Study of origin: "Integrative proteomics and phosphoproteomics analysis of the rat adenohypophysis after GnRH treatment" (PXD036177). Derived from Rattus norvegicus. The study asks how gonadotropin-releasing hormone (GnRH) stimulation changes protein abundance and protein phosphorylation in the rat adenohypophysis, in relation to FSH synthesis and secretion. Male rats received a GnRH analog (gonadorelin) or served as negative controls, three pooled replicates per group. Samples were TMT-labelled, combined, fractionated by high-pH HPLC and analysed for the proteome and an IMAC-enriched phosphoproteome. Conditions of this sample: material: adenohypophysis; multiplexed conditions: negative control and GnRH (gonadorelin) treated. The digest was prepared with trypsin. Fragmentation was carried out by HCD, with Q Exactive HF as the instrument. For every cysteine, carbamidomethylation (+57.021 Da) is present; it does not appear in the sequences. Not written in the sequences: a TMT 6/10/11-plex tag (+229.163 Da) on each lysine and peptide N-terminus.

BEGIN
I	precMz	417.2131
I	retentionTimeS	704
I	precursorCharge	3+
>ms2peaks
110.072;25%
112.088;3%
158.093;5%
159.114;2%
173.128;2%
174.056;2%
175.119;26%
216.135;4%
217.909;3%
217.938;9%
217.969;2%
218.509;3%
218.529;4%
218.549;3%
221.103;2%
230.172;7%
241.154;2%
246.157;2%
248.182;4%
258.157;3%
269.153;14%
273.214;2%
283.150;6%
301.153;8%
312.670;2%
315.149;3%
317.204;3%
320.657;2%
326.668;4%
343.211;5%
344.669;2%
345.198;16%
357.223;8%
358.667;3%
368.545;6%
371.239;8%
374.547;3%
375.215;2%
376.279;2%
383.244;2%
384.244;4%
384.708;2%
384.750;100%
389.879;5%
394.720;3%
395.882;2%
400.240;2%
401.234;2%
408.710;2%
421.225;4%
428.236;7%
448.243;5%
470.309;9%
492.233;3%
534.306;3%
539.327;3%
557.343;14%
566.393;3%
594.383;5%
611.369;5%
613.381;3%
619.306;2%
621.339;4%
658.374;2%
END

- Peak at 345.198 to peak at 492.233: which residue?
  The gap equals 147.035 and corresponds to methionine (M) with oxidation, which has a residue mass of 147.035.

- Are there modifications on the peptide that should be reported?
  Yes (oxidation on M2 and oxidation on M7).

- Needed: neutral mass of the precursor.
  First m/z − 1.00728, then × 3: 1248.617 Da.

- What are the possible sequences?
  DM[+15.9949]HSLVM[+15.9949]R 0.99

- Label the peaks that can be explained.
  175.119 [y1], 110.072 [Imm-H], 345.198 [b1], 557.343 [y5-CH4SO], 470.309 [y4-CH4SO], 357.223 [y3-CH4SO], 230.172 [tag ion], 428.236 [b2-CH4SO], 158.093 [y1-NH3], 421.225 [y3], 621.339 [y5], 534.306 [y4], 358.667 [b4++], 112.088 [Imm-R-NH3], 258.157 [y2-CH4SO], 317.204 [a1], 492.233 [b2], 315.149 [b3++], 395.882 [parent-CH4SO+++]

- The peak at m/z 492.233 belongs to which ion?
  m/z: 492.233 | Ion: b2 | Description: the first 2 residues (DM), charge 1+

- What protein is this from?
  SPRY domain-containing protein 7 (Spryd7, Q5M7T2), residues 96 to 103.